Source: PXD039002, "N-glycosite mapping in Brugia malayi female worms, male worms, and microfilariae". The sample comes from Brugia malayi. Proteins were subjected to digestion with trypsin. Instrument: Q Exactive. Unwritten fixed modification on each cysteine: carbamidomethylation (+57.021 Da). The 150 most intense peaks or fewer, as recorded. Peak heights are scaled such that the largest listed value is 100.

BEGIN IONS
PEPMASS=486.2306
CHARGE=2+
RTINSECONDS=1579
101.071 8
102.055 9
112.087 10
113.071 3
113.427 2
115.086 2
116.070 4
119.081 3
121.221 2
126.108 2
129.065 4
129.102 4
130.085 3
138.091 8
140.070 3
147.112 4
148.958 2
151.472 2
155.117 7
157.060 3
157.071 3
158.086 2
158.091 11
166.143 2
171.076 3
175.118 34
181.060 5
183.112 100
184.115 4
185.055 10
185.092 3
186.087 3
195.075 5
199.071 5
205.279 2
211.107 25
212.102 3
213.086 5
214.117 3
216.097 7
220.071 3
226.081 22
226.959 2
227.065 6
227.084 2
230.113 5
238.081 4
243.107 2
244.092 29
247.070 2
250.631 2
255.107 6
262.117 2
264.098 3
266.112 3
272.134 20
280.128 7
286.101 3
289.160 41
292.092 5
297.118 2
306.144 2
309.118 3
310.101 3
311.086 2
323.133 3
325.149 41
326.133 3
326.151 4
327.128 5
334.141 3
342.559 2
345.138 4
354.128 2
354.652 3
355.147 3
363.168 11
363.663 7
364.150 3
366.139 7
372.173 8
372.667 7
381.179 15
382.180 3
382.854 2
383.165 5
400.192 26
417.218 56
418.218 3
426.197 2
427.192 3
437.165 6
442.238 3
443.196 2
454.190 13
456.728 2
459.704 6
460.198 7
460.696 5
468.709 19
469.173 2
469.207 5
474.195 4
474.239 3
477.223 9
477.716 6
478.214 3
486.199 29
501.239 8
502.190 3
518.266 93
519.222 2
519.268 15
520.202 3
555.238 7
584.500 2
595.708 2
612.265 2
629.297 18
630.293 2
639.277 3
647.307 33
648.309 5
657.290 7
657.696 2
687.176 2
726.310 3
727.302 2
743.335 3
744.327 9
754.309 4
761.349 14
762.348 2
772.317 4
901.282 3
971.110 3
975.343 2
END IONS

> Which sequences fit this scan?
(-17.03)-QVNETQNR (confidence 99%)

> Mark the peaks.
101.071: Q immonium | 102.055: E immonium | 112.087: R-NH3 immonium | 158.091: y1-NH3 | 175.118: y1 | 183.112: a2 | 184.115: a2 13C | 211.107: b2 | 212.102: TQ-H2O internal | 214.117: VN internal | 216.097: NE-CO internal | 226.081: NE-H2O internal | 227.084: NE-H2O internal 13C | 230.113: TQ internal | 243.107: QN internal | 244.092: NE internal | 250.631: y4-H2O^2+ | 272.134: y2-NH3 | 289.160: y2 | 325.149: b3 | 326.151: b3 13C | 327.128: NET-H2O internal | 345.138: NET internal | 372.173: y6-H2O^2+ | 372.667: y6-NH3^2+ | 381.179: y6^2+ | 400.192: y3-NH3 | 417.218: y3 | 418.218: y3 13C | 426.197: a4 | 437.165: b4-NH3 | 454.190: b4 | 477.223: parent-H2O^2+ | 477.716: parent-NH3^2+ | 478.214: parent-NH3^2+ 13C | 501.239: y4-NH3 | 518.266: y4 | 519.268: y4 13C | 555.238: b5 | 629.297: y5-H2O | 647.307: y5 | 648.309: y5 13C | 743.335: y6-H2O | 744.327: y6-NH3 | 761.349: y6 | 762.348: y6 13C

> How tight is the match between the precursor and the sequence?
Calculated m/z: 486.2307; error: -0.2 ppm.

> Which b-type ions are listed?
b2, b3, b4 and b5.

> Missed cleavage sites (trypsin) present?
Missed sites: 0.

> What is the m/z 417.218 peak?
The ion y3 accounts for m/z 417.218: the last 3 residues (QNR), charge 1+.